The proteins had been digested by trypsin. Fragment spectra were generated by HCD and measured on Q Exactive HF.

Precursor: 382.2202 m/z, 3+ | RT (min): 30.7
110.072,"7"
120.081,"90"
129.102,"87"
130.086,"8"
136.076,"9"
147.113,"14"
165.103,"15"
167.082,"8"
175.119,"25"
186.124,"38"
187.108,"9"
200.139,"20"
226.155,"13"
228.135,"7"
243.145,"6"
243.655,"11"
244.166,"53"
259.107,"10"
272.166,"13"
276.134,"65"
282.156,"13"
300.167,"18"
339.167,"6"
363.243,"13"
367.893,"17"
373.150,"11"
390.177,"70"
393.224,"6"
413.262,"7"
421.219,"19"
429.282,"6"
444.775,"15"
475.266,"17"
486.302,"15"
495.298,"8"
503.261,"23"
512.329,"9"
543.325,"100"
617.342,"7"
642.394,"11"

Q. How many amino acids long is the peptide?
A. Residue count: 11.

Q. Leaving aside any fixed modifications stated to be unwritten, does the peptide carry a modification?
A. Negative.

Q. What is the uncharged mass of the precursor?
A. The expression (m/z − 1.00728) × 3 evaluates to 1143.639 Da.

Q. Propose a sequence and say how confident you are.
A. FQNLVGGGKPK
Chance of being right: 99%

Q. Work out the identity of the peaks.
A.
120.081	imm(F)
129.102	y1-H2O
130.086	y1-NH3
147.113	y1
186.124	int GK
200.139	int NL-CO
226.155	y2-H2O
228.135	int NL
243.145	int GGK
243.655	y5++
244.166	y2
259.107	b2-NH3
272.166	y6++
276.134	b2
300.167	int GGGK
373.150	b3-NH3
390.177	b3
429.282	y4
475.266	a4
486.302	y5
503.261	b4
543.325	y6
642.394	y7

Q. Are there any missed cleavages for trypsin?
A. No missed sites.